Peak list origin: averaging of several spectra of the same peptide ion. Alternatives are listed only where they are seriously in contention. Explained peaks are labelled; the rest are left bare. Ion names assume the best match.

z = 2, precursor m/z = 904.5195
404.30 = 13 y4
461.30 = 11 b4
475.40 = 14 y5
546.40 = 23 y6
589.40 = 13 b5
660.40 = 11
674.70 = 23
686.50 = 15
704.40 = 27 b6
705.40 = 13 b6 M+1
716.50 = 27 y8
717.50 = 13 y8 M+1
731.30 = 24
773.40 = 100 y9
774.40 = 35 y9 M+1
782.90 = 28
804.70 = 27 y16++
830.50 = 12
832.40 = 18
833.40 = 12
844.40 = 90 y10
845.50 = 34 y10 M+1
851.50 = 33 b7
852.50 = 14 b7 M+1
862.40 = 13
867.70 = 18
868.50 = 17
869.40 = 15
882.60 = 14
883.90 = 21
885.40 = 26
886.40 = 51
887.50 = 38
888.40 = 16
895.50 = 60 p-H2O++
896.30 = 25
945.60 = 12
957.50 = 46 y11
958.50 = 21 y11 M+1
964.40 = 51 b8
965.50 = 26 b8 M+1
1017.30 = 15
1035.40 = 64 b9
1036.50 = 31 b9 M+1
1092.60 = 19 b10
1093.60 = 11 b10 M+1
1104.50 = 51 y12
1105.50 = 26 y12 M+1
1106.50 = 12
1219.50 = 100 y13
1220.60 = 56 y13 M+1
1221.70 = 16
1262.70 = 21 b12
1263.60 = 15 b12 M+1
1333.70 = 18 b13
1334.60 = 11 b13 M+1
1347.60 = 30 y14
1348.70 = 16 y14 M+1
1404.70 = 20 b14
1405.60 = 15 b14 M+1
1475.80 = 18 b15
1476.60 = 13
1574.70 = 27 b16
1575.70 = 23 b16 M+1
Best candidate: LSFLKDFLAGGIAAAVSK (prob. 0.99)
Molecular formula: C85H138N20O23
Theoretical neutral mass: 1807.0244 Da
Intensity explained: 73%
Cleavages seen: 13 of 17
Protein match: ADP/ATP translocase 1 (Slc25a4, Q05962)
Protein positions: 6-23
Protein's organism: Rattus norvegicus

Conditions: Taxon: Rattus norvegicus. MS/MS fragmentation: CID. Fragment tolerance: 0.5 m/z.